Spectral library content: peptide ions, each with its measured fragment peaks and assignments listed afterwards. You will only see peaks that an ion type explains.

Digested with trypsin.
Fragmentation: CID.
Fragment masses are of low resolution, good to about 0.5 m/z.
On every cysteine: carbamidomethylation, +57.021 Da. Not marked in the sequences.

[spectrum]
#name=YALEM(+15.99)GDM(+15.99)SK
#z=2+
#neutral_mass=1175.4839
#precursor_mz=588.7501
| m/z (Th) | Int. | label |
| :-: | :-: | :-: |
| 234.95 | 42 | b2 |
| 381.06 | 26 | y3 |
| 471.76 | 100 | y8 2+ |
| 553.15 | 58 | y5 |
| 699.95 | 42 | y6 |
| 829.04 | 60 | y7 |
| 830.02 | 25 | y7 isotope |
| 942.07 | 42 | y8 |
How sure: near certain

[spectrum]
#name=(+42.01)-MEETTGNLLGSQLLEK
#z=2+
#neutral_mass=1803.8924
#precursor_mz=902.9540
| m/z (Th) | Int. | label |
| :-: | :-: | :-: |
| 389.05 | 19 | y3 |
| 502.10 | 19 | y4 |
| 532.96 | 10 | b4 |
| 616.00 | 16 | b5-H2O |
| 630.21 | 15 | y5 |
| 673.05 | 11 | b6-H2O |
| 717.09 | 21 | y6 |
| 718.17 | 9 | y6 isotope |
| 774.18 | 100 | y7 |
| 775.22 | 46 | y7 isotope |
| 816.53 | 14 | y15 2+ |
| 887.18 | 42 | y8 |
| 888.22 | 23 | y8 isotope |
| 893.91 | 30 | precursor-H2O 2+ |
| 918.05 | 46 | b8 |
| 919.09 | 27 | b8 isotope |
| 1000.42 | 10 | y9 |
| 1014.14 | 15 | b9-NH3 |
| 1031.09 | 50 | b9 |
| 1032.10 | 30 | b9 isotope |
| 1088.04 | 13 | b10 |
| 1089.20 | 9 | b10 isotope |
| 1171.33 | 13 | y11 |
| 1272.33 | 9 | y12 |
| 1416.28 | 14 | b13 |
| 1417.25 | 15 | b13 isotope |
| 1529.28 | 14 | b14 |
| 1530.28 | 11 | b14 isotope |
How sure: near certain

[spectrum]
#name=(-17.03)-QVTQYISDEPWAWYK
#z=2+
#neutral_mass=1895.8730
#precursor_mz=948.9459
| m/z (Th) | Int. | label |
| :-: | :-: | :-: |
| 310.10 | 30 | y2 |
| 496.07 | 50 | y3 |
| 603.05 | 87 | b5 |
| 604.02 | 36 | b5 isotope |
| 716.09 | 95 | b6 |
| 717.08 | 50 | b6 isotope |
| 843.80 | 23 | y13 2+ |
| 850.17 | 72 | y6 |
| 851.13 | 37 | y6 isotope |
| 918.07 | 48 | b8 |
| 979.06 | 38 | y7 |
| 1047.08 | 37 | b9 |
| 1048.06 | 19 | b9 isotope |
| 1181.17 | 100 | y9 |
| 1182.16 | 88 | y9 isotope |
| 1401.22 | 26 | b12 |
| 1402.20 | 28 | b12 isotope |
| 1587.31 | 38 | b13 |
| 1588.18 | 38 | b13 isotope |
How sure: near certain